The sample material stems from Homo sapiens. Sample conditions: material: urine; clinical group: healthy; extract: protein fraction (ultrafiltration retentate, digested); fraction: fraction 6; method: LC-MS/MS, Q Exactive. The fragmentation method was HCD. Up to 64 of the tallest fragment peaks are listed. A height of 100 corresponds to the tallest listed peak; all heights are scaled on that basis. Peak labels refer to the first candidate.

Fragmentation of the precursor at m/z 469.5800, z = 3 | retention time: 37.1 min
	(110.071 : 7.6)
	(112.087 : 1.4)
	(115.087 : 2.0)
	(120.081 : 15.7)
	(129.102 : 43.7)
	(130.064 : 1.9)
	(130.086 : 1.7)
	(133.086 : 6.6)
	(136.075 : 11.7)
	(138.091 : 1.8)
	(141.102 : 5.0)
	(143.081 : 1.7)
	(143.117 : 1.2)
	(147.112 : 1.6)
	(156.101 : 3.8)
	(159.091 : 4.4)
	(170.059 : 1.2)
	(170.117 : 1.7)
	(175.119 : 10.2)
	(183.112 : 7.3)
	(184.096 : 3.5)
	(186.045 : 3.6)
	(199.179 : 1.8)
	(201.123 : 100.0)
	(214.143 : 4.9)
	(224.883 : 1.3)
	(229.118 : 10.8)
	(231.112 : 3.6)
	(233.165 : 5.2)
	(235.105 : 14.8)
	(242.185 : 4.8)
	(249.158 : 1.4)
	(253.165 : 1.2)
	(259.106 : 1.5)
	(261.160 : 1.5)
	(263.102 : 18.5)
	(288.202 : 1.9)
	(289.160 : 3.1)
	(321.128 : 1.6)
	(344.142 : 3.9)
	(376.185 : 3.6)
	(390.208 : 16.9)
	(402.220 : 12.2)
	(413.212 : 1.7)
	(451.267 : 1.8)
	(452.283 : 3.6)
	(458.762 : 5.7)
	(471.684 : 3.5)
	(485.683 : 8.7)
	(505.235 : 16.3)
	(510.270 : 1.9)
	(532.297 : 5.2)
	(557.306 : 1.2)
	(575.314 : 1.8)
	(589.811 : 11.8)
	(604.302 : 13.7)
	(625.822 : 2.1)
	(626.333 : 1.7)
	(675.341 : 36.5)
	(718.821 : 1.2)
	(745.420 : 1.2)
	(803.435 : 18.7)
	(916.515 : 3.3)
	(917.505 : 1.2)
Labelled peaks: 175.119 y1, 289.160 y2, 390.208 y3, 505.235 y4, 675.341 y6, 916.515 y8, 458.762 y8++, 532.297 y9++, 589.811 y10++, 229.118 b2, 344.142 b3, 604.302 b5, 803.435 b7, 402.220 b7++, 201.123 a2, 233.165 int FL-CO, 235.105 int DF-CO, 242.185 int LK, 261.160 int FL, 263.102 int DF, 376.185 int LDF, 112.087 imm R-NH3, 120.081 imm F
Sequence: N(deam)LDFLKAVDTNR - 0.99
Modified residues: deamidation on N1 | Molecular formula: C61H99N17O21 | Mass error: -1.4 ppm | Protein: Plexin domain-containing protein 2 (PLXDC2, Q6UX71) | Position in protein: 68-79 | Neutral mass: 1405.718 Da